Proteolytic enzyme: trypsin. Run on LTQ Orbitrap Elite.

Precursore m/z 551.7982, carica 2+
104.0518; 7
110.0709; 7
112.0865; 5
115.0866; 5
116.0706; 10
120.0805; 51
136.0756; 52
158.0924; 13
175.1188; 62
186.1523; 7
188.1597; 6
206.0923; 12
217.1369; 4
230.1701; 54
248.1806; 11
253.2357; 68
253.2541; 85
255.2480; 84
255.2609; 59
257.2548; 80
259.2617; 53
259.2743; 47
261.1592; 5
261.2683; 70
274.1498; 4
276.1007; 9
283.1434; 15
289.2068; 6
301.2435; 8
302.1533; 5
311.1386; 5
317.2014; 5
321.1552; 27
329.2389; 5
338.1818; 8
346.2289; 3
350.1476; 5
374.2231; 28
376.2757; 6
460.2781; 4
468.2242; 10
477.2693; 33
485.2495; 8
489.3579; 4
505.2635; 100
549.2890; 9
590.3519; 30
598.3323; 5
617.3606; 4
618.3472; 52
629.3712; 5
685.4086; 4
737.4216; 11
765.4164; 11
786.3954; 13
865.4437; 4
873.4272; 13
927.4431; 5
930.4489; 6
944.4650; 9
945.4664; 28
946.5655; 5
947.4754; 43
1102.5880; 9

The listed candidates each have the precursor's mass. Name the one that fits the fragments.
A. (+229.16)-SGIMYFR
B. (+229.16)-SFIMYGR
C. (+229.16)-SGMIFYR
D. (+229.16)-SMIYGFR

Answer: C
b and y ion matches: 6 for A, 3 for B, 10 for C and 3 for D.

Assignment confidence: 0.99
Matched peaks: y1 = 175.12; y2 = 338.18; y3 = 485.25; y4 = 598.33; y6 = 786.40; b1 = 317.20; b2 = 374.22; b3 = 505.26; b4 = 618.35; b5 = 765.42; y1-17 = 158.09; y2-17 = 321.16; y3-17 = 468.22; a1 = 289.21; a2 = 346.23; a3 = 477.27; a4 = 590.35; a5 = 737.42; precursor = 1102.59; internal GMI = 302.15; imm. M = 104.05; imm. R-17 = 112.09; imm. F = 120.08; imm. Y = 136.08; whole tag = 230.17